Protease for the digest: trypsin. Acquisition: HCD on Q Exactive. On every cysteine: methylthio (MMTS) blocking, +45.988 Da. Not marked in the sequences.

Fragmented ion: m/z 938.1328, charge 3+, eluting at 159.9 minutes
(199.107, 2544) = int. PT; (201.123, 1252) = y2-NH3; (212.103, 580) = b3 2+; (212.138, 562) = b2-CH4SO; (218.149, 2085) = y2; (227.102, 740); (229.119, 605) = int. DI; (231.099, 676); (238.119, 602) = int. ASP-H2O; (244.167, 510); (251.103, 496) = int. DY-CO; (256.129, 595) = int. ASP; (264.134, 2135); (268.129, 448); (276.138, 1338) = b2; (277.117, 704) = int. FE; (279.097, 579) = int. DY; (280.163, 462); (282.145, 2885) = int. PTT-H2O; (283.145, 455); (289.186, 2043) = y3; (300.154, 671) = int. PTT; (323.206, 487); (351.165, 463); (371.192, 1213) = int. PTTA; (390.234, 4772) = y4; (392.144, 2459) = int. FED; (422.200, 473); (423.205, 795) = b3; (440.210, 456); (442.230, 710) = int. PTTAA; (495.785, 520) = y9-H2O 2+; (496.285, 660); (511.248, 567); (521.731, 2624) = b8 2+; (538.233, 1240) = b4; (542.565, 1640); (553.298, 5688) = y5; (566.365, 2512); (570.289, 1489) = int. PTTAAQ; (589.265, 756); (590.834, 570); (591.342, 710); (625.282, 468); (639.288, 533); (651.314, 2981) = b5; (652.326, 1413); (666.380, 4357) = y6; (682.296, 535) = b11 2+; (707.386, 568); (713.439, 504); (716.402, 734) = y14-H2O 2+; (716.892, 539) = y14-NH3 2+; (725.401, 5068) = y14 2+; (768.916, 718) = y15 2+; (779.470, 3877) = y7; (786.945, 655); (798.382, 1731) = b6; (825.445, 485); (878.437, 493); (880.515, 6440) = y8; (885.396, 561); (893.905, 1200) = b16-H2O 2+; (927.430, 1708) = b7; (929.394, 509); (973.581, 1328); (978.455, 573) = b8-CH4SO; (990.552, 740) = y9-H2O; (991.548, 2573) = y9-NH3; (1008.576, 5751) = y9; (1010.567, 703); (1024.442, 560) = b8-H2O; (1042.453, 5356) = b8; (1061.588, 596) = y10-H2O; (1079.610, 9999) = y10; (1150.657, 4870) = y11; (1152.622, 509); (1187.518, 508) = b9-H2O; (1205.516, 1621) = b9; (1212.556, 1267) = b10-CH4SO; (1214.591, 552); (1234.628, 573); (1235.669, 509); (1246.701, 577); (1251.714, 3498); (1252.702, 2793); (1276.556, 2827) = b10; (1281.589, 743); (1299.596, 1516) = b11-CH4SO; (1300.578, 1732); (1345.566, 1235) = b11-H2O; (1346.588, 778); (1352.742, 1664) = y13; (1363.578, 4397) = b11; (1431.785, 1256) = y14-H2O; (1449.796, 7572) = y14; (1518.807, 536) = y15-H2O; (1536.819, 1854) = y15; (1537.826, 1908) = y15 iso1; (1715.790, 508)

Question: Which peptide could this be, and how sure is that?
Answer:
1. M[+15.9949]KFDIFEDYASPTTAAQTLLYTAAK (secure, 99%)

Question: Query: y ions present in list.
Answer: y2, y3, y4, y5, y6, y7, y8, y9, y10, y11, y13, y14 and y15.

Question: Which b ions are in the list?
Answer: b2, b3, b4, b5, b6, b7, b8, b9, b10 and b11.